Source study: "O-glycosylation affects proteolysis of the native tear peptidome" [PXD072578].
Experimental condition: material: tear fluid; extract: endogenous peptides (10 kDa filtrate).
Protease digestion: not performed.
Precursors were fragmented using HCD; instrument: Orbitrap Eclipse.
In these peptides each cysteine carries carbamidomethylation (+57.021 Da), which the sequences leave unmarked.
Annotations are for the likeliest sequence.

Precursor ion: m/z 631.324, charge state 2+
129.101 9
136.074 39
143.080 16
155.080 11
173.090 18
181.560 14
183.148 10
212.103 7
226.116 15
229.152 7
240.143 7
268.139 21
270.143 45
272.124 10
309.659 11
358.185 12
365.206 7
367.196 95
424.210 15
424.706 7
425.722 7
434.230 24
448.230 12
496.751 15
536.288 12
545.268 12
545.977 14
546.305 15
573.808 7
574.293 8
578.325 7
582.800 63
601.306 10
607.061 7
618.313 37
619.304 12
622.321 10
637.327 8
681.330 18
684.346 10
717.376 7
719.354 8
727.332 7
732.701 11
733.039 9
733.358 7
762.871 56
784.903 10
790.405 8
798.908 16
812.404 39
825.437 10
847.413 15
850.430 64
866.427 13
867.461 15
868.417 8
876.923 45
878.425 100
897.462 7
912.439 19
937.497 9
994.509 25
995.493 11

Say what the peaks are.
b8-NH3 = 878.425, y4 = 367.196, y3 = 270.143, Imm-Y = 136.074, b6-NH3 = 618.313, y10 = 994.509, b2 = 268.139, y2 = 173.090, b9++ = 496.751, b10-H2O++ = 536.288, b7-NH3++ = 358.185, b8++ = 448.230, y2-H2O = 155.080, b6-NH3++ = 309.659, p-H2O++ = 622.321, y7 = 684.346, y9 = 937.497, b5 = 578.325, a2 = 240.143

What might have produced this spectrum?
[Gln->pyro-Glu]-QRGPRGPYPPGP (99%)

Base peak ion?
m/z 878.425 is due to b8-NH3, that is, the first 8 residues (QRGPRGPY), charge 1+ after loss of ammonia.